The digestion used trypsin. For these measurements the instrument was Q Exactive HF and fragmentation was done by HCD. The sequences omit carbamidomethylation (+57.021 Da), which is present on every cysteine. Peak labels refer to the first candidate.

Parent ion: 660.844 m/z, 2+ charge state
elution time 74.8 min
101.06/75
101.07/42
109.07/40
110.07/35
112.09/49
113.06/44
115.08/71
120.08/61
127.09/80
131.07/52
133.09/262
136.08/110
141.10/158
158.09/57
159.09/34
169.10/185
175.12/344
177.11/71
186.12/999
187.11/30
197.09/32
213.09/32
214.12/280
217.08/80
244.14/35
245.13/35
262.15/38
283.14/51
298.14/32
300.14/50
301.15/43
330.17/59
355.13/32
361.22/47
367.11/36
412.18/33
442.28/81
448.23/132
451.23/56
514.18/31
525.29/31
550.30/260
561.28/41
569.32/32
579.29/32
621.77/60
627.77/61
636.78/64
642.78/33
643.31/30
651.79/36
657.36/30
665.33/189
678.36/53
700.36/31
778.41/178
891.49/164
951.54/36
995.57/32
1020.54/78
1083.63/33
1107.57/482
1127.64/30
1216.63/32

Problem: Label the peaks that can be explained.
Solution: y1 (175.12) | y3 (451.23) | y4 (550.30) | y5 (665.33) | y6 (778.41) | y7 (891.49) | y8 (1020.54) | y9 (1107.57) | b2 (214.12) | b3 (301.15) | y1-NH3 (158.09) | b2-NH3 (197.09) | b3-H2O (283.14) | b4-H2O (412.18) | a2 (186.12) | VS-H2O internal (169.10) | VS internal (187.11) | SE internal (217.08) | SEL internal (330.17) | imm. R-NH3 (112.09) | imm. F (120.08)

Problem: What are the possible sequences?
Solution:
1. NVSELLDVFER - secure

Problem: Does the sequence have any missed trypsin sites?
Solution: No.

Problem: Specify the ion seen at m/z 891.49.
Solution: m/z 891.49: y7, the last 7 residues (LLDVFER), charge 1+.